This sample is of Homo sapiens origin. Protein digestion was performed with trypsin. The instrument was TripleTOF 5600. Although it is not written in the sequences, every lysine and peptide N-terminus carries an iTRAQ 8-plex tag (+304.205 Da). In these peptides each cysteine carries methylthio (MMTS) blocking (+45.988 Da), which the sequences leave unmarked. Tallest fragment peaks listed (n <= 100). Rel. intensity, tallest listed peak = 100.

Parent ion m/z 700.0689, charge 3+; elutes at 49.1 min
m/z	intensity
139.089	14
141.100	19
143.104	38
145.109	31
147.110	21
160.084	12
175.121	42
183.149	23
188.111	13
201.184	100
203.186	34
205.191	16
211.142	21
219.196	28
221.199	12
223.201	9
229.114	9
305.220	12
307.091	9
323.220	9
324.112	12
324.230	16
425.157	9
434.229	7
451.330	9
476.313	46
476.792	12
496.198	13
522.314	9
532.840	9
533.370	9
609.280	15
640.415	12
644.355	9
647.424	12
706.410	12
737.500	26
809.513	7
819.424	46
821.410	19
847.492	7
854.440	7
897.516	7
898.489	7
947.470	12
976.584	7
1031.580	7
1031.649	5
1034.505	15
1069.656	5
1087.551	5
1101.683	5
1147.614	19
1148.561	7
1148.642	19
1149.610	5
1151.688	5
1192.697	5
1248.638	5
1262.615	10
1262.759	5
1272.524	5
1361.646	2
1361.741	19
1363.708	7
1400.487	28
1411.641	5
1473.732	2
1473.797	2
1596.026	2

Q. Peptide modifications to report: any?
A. No modifications to list.

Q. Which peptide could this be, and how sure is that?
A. KVDLSQPLIATCR
Reliability: very high, 99%

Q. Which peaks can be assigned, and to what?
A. [(175.12, "y1"), (307.09, "y2-NH3"), (324.11, "y2"), (425.16, "y3"), (476.31, "b3²⁺"), (496.20, "y4"), (532.84, "b4²⁺"), (609.28, "y5"), (737.50, "b1"), (819.42, "y7"), (947.47, "y8"), (1034.51, "y9"), (1147.61, "y10"), (1262.62, "y11"), (1262.76, "b6-NH3")]